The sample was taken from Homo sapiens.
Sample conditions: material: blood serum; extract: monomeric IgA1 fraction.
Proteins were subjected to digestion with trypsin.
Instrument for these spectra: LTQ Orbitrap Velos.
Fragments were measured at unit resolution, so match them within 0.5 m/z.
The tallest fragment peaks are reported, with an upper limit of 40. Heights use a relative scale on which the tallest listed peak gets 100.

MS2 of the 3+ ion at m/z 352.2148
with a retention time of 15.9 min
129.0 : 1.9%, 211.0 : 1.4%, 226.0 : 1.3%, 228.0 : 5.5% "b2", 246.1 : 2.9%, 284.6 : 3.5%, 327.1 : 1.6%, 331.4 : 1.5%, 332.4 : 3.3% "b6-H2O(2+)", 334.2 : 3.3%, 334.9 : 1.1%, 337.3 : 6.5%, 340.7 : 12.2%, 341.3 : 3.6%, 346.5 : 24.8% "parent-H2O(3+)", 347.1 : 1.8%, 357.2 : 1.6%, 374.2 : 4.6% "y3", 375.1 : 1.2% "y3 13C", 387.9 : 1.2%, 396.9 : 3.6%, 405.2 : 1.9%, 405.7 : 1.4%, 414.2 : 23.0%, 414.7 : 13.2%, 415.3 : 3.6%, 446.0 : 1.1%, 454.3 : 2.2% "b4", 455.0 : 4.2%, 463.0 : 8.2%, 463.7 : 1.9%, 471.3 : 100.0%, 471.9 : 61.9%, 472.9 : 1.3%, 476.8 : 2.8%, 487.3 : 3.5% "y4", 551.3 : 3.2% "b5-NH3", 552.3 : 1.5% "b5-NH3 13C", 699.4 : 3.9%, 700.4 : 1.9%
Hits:
1. QVIINLINQ - likely
Measured neutral mass: 1053.623 Da